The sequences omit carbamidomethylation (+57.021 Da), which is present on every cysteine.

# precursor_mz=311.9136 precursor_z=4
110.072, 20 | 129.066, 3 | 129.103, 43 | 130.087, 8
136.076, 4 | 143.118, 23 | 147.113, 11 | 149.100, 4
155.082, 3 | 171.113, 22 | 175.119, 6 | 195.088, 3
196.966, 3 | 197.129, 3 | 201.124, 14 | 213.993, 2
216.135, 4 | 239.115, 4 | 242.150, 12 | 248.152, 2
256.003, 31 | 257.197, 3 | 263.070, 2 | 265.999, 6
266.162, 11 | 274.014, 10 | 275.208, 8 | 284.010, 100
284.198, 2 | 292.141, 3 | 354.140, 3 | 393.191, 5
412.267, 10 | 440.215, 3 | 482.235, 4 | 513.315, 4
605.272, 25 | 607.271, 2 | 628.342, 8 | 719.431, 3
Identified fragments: y1 +K (147.113) | y2 +K (275.208) | y3 +H (412.267) | y4 +T (513.315) | y5 +D (628.342) | b2 +LG (171.113) | b3 +A (242.150) | y1-H2O (129.103) | y1-NH3 (130.087) | y2-H2O (257.197) | b5-CH4SO (440.215) | a2 (143.118) | internal DTH (354.140) | internal DTHK (482.235) | H immonium (110.072)
Call: LGAM(+15.99)DIDTHKK
Assignment confidence: high
Chemical formula: C52H89N15O18S
Calculated monoisotopic mass: 1243.6231 Da
Mass error: +1.8 ppm
Matched intensity: 41%
Cleavages seen: 7 of 10
From protein: WD repeat-containing protein 43 (WDR43, Q15061)
Stretches of unproven order: L1-G2, M4-I6

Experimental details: The sample was taken from Homo sapiens. Sample details: strain: HEK293T; material: cells; method: Q Exactive, data-dependent MS/MS. Digestion enzyme: trypsin. Dissociation method: HCD.